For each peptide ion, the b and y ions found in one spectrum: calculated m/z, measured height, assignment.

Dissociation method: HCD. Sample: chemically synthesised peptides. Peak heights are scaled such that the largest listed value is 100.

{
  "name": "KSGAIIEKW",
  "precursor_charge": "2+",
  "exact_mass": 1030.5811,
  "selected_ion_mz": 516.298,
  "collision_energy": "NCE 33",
  "mz": [333.1921,699.4036,205.0972,570.3610,457.2769,903.4935,827.4985,462.2347,575.3188,816.4614,216.1343,688.4028,344.1928,759.4399,452.2504,273.1557],
  "I": [100.0,95.3,89.3,74.5,70.0,69.0,67.8,34.7,29.2,28.5,15.0,13.9,13.8,4.7,3.6,1.8],
  "annotation": ["y2","b7","y1","b6","b5","y8","b8","y3","y4","y7","b2","y5","b4","y6","y8(2+)","b3"]
}

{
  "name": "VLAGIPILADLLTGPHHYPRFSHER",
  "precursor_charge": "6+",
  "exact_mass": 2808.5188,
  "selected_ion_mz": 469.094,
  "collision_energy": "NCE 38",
  "mz": [810.8926,614.8021,760.3687,175.1190,540.9308,341.2183,507.2482,454.3024,546.2727,731.8580,683.3316,867.4346,455.8902,213.1598,464.7410,488.2411,551.3552,675.3209,578.6255,528.2525,616.3202,923.9766,664.4392],
  "I": [100.0,96.9,95.1,65.2,62.3,62.2,55.5,50.7,47.6,42.8,42.7,37.7,35.3,34.5,31.9,31.3,22.6,20.6,16.5,13.6,12.3,11.5,9.8],
  "annotation": ["y13(2+)","y9(2+)","y12(2+)","y1","y13(3+)","b4","y12(3+)","b5","y8(2+)","y11(2+)","y10(2+)","y14(2+)","y10(3+)","b2","y7(2+)","y11(3+)","b6","y5","y14(3+)","y4","y15(3+)","y15(2+)","b7"]
}

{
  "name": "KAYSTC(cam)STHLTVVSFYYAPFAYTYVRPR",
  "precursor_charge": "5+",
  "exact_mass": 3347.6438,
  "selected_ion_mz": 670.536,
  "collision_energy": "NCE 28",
  "mz": [670.8591,635.3406,752.3908,423.8961,833.9225,586.8142,768.3798,625.7953,724.8638,675.3295,923.4456,513.2800,841.9140,175.1190,667.3403,477.7614,518.7295,272.1717,954.5156,726.3506,200.1394,907.4567,1025.5527,575.2715,1250.5834,690.4045,556.2841,512.5889,447.5752],
  "I": [100.0,88.0,27.5,14.6,13.3,12.3,11.5,10.8,10.4,10.3,9.5,8.3,7.5,4.7,3.8,3.7,3.0,2.8,2.7,2.5,2.1,1.9,1.6,1.5,1.4,1.4,1.4,1.2,1.2],
  "annotation": ["y11(2+)","y10(2+)","y12(2+)","y10(3+)","y13(2+)","y9(2+)","b14(2+)","b11(2+)","b13(2+)","b12(2+)","b16(2+)","y8(2+)","b15(2+)","y1","y16(3+)","y7(2+)","b9(2+)","y2","y7","b19(3+)","b2","y14(2+)","y8","b10(2+)","b11","y5","y13(3+)","b14(3+)","y11(3+)"]
}

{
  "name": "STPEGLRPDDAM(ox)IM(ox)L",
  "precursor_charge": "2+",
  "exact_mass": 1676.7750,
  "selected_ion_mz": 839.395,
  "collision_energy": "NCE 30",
  "mz": [279.1373,1286.5681,745.3549,392.2214,643.7877,741.3890,1399.6522,189.0870,1068.4956,1139.5327,700.3297,371.1981,953.4687,937.4005,1489.7025,1263.6072,570.2700,1093.5016,773.8474,539.2568,415.1823,1392.6498,610.2939,1206.5857,585.2878,472.2038,132.1019],
  "I": [100.0,35.7,29.3,29.0,28.9,23.6,20.9,16.7,15.1,11.5,8.1,7.6,7.6,7.0,6.9,6.2,5.8,5.3,4.5,4.3,2.4,2.0,1.7,1.4,1.3,1.1,0.8],
  "annotation": ["y2","b12","y13(2+)","y3","b12(2+)","b7","b13","b2","b10","b11","b13(2+)","b7(2+)","b9","y8","y13","y11","b11(2+)","y9","b14(2+)","y4","b4","y12","y5","y10","b6","b5","y1"]
}

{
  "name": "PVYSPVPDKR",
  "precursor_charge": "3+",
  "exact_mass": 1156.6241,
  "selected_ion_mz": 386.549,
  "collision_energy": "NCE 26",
  "mz": [515.2936,447.2238,303.2139,258.1505,175.1190,544.2766,197.1284,399.7271,356.2110,711.4148,481.2587,418.2408,530.7929,360.1918],
  "I": [100.0,57.8,52.5,44.2,28.0,17.0,12.3,11.0,9.1,7.5,7.4,7.1,5.7,3.0],
  "annotation": ["y4","b4","y2","y4(2+)","y1","b5","b2","y7(2+)","y6(2+)","y6","y8(2+)","y3","y9(2+)","b3"]
}

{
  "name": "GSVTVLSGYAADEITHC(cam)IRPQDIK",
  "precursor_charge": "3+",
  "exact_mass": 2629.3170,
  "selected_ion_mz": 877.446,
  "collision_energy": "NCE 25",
  "mz": [1094.0468,1037.5048,993.9887,1143.5809,1194.1049,345.1768,965.4780,883.9464,444.2453,260.1969,848.4278,557.3293,1186.0709,244.1292,1166.6099,755.3958,600.3351,644.3614,812.9092,756.4363,1121.5474,1267.6576,147.1128,634.3324,690.8745,145.0608],
  "I": [100.0,94.7,55.6,24.8,22.7,22.4,18.8,18.0,17.3,10.9,10.0,7.4,5.9,4.9,4.8,4.8,4.4,4.2,3.3,2.7,2.5,2.2,2.1,1.6,1.5,0.8],
  "annotation": ["y19(2+)","y18(2+)","y17(2+)","y20(2+)","y21(2+)","b4","y16(2+)","y15(2+)","b5","y2","y14(2+)","b6","b22(2+)","b3","y9","y12(2+)","y5","b7","y13(2+)","y6","b12","y10","y1","y10(2+)","y11(2+)","b2"]
}

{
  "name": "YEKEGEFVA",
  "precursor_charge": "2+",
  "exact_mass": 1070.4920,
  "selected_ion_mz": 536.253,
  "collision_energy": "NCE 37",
  "mz": [189.1234,883.3832,736.3148,293.1132,550.2507,779.3934,421.2082,607.2722,368.6610,442.1953,908.4360,522.2559,336.1918,982.4517,651.2985],
  "I": [100.0,86.2,79.5,63.9,43.4,26.1,18.8,16.6,14.8,10.6,4.5,3.7,2.6,2.1,1.2],
  "annotation": ["y2","b7","b6","b2","b4","y7","b3","b5","b6(2+)","b7(2+)","y8","y5","y3","b8","y6"]
}

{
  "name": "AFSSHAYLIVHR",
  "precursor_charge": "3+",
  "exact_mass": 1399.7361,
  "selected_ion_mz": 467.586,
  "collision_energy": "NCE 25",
  "mz": [591.8226,665.3568,411.2463,524.3303,877.4203,504.7905,219.1128,764.3362,312.1779,637.4144,548.3065,871.5148,800.4777,175.1190,262.6688,206.1268,990.5043,601.2729,319.2108,439.2138,530.2358,382.6718,156.5926],
  "I": [100.0,30.0,29.0,16.8,13.9,13.8,10.6,9.1,9.0,8.9,8.0,7.9,7.8,5.2,4.6,4.2,3.7,2.1,2.0,1.8,0.9,0.8,0.6],
  "annotation": ["y10(2+)","y11(2+)","y3","y4","b8","y8(2+)","b2","b7","y2","y5","y9(2+)","y7","y6","y1","y4(2+)","y3(2+)","b9","b6","y5(2+)","b8(2+)","b5","b7(2+)","y2(2+)"]
}

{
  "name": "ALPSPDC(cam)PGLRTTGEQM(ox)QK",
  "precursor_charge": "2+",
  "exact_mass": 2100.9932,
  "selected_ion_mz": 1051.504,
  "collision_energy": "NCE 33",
  "mz": [959.4433,867.4009,761.3610,1361.6842,910.9169,1015.9854,275.1714,282.1812,185.1284,422.2068,978.4511,736.3294],
  "I": [100.0,38.7,34.4,8.3,8.1,7.0,6.6,4.6,4.2,3.7,2.5,2.2],
  "annotation": ["y17(2+)","y15(2+)","y13(2+)","y12","y16(2+)","y18(2+)","y2","b3","b2","y3","b18(2+)","y6"]
}

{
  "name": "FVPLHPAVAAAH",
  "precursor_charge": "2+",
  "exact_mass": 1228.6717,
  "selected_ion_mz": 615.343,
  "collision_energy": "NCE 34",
  "mz": [636.3464,156.0768,492.2747,387.2063,983.5421,227.1139,247.1441,773.4053,369.1881,298.1510,318.6768,539.2936,468.2565,594.3398,344.1969,541.8089,886.4894,443.7483,1074.6095,1003.5724,932.5353,861.4981,457.2809,762.4297,691.3926],
  "I": [100.0,74.7,57.7,50.7,24.5,22.0,17.0,14.5,13.2,10.8,9.9,9.5,8.1,8.0,6.3,4.3,3.3,3.3,3.3,2.9,1.6,1.2,1.2,0.9,0.6],
  "annotation": ["y7","y1","y10(2+)","y8(2+)","y10","y2","b2","y8","y4","y3","y7(2+)","y6","y5","b5","b3","y11(2+)","y9","y9(2+)","b11","b10","b9","b8","b4","b7","b6"]
}